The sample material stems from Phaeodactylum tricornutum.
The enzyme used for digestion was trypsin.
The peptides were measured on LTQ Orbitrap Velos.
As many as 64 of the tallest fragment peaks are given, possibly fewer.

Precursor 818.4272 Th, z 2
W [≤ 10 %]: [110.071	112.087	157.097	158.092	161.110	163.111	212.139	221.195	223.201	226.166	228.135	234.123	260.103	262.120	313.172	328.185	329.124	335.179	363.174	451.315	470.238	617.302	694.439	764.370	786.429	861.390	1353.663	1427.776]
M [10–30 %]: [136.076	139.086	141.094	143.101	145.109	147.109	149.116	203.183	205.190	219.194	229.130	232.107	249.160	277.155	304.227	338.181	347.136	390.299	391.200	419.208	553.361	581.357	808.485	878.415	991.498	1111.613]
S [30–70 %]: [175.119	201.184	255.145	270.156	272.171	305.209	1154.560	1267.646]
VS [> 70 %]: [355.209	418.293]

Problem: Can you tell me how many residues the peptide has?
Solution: 10 residues long.

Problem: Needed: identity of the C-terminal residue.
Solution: R (arginine).

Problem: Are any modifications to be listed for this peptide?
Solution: Yes, specifically an iTRAQ 8-plex tag on the N-terminus and oxidation on M8.

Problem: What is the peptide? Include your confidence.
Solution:
#1 [iTRAQ8plex]-IYINFFDM[Oxidation]PR 0.99

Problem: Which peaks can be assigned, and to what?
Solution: 355.209 (y3-64), 418.293 (b1), 1154.560 (y9-64), 255.145 (y2-17), 175.119 (y1), 272.171 (y2), 305.209 (intact tag), 581.357 (b2), 878.415 (y7-64), 991.498 (y8-64), 136.076 (immonium Y), 390.299 (a1), 419.208 (y3), 808.485 (b4), 553.361 (a2), 617.302 (y5-64), 694.439 (b3), 112.087 (immonium R-17), 764.370 (y6-64), 470.238 (y4-64), 158.092 (y1-17), 786.429 (precursor-64^2+)

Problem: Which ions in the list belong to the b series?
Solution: b1, b2, b3 and b4.

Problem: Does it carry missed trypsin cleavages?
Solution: None present.

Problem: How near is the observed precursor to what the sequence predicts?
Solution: The calculated value is m/z 818.4290, and the resulting error is -2.1 ppm.

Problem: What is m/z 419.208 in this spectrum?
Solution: At m/z 419.208: y3, corresponding to the last 3 residues (MPR), charge 1+.